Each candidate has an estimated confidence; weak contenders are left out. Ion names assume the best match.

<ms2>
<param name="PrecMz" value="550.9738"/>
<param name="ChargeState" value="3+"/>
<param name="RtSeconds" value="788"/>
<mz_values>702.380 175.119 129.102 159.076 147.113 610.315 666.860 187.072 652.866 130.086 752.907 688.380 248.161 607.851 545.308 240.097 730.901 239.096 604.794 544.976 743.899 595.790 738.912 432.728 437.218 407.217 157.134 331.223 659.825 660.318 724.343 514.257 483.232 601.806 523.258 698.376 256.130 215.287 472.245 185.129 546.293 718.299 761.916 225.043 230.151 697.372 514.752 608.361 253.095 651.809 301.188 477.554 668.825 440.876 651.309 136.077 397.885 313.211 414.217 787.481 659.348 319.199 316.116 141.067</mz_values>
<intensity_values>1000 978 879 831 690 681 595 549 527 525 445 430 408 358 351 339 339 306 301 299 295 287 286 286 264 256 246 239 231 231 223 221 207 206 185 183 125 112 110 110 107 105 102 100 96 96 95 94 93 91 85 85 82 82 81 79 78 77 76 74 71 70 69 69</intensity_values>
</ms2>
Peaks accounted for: y1 +K at 147.113, y2 +T at 248.161, y3 +A at 319.199, y7 at 787.481, y10(2+) +RRD at 607.851, b2 +AI at 185.129, b4 +HD at 437.218, b7(2+) +RRD at 432.728, b9(2+) +QV at 546.293, b10(2+) +Q at 610.315, b11(2+) +L at 666.860, b12(2+) +A at 702.380, b13(2+) +T at 752.907, y1-H2O at 129.102, y1-NH3 at 130.086, y2-H2O at 230.151, y3-H2O at 301.188, b10-NH3(2+) at 601.806, b13-H2O(2+) at 743.899, a2 at 157.134, precursor-H2O(3+) at 544.976, precursor-NH3(3+) at 545.308, internal-HD at 253.095, internal-RR at 313.211
Call: AIHDRRDQVQLATK
Assignment confidence: 0.99
Modified residues: none | Formula: C69H119N25O22 | Theoretical neutral mass: 1649.8962 Da | Share of listed intensity explained: 48% | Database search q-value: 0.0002 | Protein match: Aldo/keto reductase (FRAAL5180, Q0RFC6) | Protein's organism: Frankia alni | Neutral mass: 1649.900 Da | Residues whose order the peaks leave open: A1-I2, H3-D4, R5-D7, Q8-V9

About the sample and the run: The analysed material came from Frankia alni ACN14a. Experimental condition: strain: ACN14a. Protease used: trypsin. MS used: Q Exactive.